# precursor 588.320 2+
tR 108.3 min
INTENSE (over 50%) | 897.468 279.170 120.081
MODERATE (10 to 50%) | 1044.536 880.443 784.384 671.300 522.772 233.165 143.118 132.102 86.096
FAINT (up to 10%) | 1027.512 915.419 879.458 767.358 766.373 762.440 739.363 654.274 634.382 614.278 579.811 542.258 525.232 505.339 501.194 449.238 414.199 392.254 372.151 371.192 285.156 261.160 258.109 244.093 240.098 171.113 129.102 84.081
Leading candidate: GLNEQELLFL (very strong)
Formula: C54H86N12O17
Monoisotopic mass: 1174.6234 Da
Matched intensity: 91%
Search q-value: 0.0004
Protein: ADP-dependent glucokinase (ADPGK, Q9BRR6)
Position in protein: 323-332
Species: Homo sapiens
Measured neutral mass: 1174.625 Da
Ions assigned: 132.102 y1; 279.170 y2; 392.254 y3; 505.339 y4; 634.382 y5; 762.440 y6; 171.113 b2; 285.156 b3; 414.199 b4; 542.258 b5; 671.300 b6; 784.384 b7; 897.468 b8; 1044.536 b9; 261.160 y2-H2O; 525.232 b5-NH3; 654.274 b6-NH3; 766.373 b7-H2O; 767.358 b7-NH3; 879.458 b8-H2O; 880.443 b8-NH3; 1027.512 b9-NH3; 143.118 a2; 579.811 prec-NH3++; 240.098 internal EQ-H2O; 244.093 internal NE; 258.109 internal EQ; 371.192 internal QEL; 372.151 internal NEQ; 501.194 internal NEQE; 86.096 Imm-L/I; 120.081 Imm-F

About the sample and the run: The sample under study is from Homo sapiens. Conditions of this sample: run type: fraction series; strain: SK-N-MC expressing HLA-A*02:01; material: cells; health: Ewing sarcoma; treatment: interferon gamma; dose: 100 IU/mL; time: 24 h; extract: HLA class I peptides (bb7.2 immunoprecipitation); fraction: 8. Keep in mind that nobody digested this sample with a protease before measuring it. These are HCD spectra acquired on Orbitrap Fusion.